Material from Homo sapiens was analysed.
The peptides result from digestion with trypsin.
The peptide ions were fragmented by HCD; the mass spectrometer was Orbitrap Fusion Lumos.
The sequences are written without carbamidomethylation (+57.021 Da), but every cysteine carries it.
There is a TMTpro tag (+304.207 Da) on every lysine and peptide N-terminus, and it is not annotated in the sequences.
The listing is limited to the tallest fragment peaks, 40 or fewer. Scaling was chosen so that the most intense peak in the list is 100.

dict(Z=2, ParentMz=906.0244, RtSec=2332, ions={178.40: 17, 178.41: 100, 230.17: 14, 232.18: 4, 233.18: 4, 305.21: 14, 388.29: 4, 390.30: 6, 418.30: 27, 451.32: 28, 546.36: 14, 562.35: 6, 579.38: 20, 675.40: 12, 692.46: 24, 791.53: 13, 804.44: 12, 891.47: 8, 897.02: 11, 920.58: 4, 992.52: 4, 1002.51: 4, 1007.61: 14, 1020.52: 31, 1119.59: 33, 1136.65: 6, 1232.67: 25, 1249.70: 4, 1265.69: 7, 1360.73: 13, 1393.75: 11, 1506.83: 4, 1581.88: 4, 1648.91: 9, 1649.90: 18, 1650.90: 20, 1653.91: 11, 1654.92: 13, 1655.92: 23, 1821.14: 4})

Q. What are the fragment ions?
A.
intact tag	305.21
a1	390.30
b1	418.30
y1	451.32
b2	546.36
y2-NH3	562.35
y2	579.38
b3	675.40
y3	692.46
y4	791.53
b4	804.44
b5	891.47
precursor-H2O^2	897.02
y5	920.58
a6	992.52
b6-H2O	1002.51
y6	1007.61
b6	1020.52
b7	1119.59
y7	1136.65
b8	1232.67
y8	1265.69
b9	1360.73
y9	1393.75

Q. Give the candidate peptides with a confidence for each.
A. LQEESEVLQK - 99%

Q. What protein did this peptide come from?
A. Queuine tRNA-ribosyltransferase accessory subunit 2 (QTRT2, Q9H974), residues 177 to 186.

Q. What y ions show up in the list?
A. y1, y2, y3, y4, y5, y6, y7, y8 and y9.